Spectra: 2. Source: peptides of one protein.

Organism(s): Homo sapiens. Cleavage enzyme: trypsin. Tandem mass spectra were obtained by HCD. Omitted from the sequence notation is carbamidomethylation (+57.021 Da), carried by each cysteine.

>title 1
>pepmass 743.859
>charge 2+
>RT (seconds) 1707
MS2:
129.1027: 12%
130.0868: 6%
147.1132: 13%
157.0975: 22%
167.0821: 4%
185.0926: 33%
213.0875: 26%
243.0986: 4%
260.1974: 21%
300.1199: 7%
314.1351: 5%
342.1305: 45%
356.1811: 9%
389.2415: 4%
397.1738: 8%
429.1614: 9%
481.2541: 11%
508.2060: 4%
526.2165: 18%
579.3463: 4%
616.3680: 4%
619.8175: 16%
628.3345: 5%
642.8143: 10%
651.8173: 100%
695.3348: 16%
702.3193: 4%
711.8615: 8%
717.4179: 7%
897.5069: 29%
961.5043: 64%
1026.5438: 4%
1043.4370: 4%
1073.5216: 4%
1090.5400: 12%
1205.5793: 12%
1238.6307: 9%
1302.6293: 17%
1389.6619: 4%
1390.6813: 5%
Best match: PSPDEPM(+15.99)TNLELK - 99%
Labelled peaks: 147.1132 = y1+ | 260.1974 = y2+ | 389.2415 = y3+ | 616.3680 = y5+ | 717.4179 = y6+ | 961.5043 = y8+ | 481.2541 = y8++ | 1090.5400 = y9+ | 1205.5793 = y10+ | 1302.6293 = y11+ | 651.8173 = y11++ | 1389.6619 = y12+ | 695.3348 = y12++ | 185.0926 = b2+ | 397.1738 = b4+ | 526.2165 = b5+ | 129.1027 = y1-H2O+ | 130.0868 = y1-NH3+ | 897.5069 = y8-CH4SO+ | 1026.5438 = y9-CH4SO+ | 1073.5216 = y9-NH3+ | 1238.6307 = y11-CH4SO+ | 619.8175 = y11-CH4SO++ | 642.8143 = y11-H2O++ | 167.0821 = b2-H2O+ | 508.2060 = b5-H2O+ | 157.0975 = a2+ | 711.8615 = parent-CH4SO++ | 213.0875 = int(PD) | 300.1199 = int(SPD) | 342.1305 = int(PDE) | 429.1614 = int(SPDE) | 702.3193 = int(PM(+15.99)TNLE)

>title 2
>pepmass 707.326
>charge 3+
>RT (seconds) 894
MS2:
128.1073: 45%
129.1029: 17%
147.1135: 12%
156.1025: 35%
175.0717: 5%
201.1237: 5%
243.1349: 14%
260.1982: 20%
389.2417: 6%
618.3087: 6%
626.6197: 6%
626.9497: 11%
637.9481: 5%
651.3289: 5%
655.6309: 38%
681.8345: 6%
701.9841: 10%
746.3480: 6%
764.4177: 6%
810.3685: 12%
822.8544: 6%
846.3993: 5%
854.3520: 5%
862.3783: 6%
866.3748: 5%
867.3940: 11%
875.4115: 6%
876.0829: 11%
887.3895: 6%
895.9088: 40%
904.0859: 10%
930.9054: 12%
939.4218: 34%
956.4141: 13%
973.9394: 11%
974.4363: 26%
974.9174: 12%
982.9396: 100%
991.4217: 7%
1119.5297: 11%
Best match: (+42.01)-LSSGNEENKKEEDNDEIK - 99%
Labelled peaks: 147.1135 = y1+ | 260.1982 = y2+ | 389.2417 = y3+ | 618.3087 = y5+ | 862.3783 = y7+ | 991.4217 = y8+ | 1119.5297 = y9+ | 810.3685 = y13++ | 867.3940 = y14++ | 895.9088 = y15++ | 939.4218 = y16++ | 626.6197 = y16+++ | 982.9396 = y17++ | 655.6309 = y17+++ | 156.1025 = b1+ | 243.1349 = b2+ | 866.3748 = b15++ | 930.9054 = b16++ | 129.1029 = y1-H2O+ | 887.3895 = y15-NH3++ | 973.9394 = y17-H2O++ | 974.4363 = y17-NH3++ | 128.1073 = a1+ | 175.0717 = int(SS) | 626.9497 = y16+++ isotope

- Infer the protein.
  Cysteine and histidine-rich domain-containing protein 1 (CHORDC1, Q9UHD1).

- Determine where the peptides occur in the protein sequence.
  PSPDEPMTNLELK (109-121), LSSGNEENKKEEDNDEIK (135-152).

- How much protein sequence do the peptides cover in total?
  Of the 332 residues in the protein, the peptides cover 31, or 9%.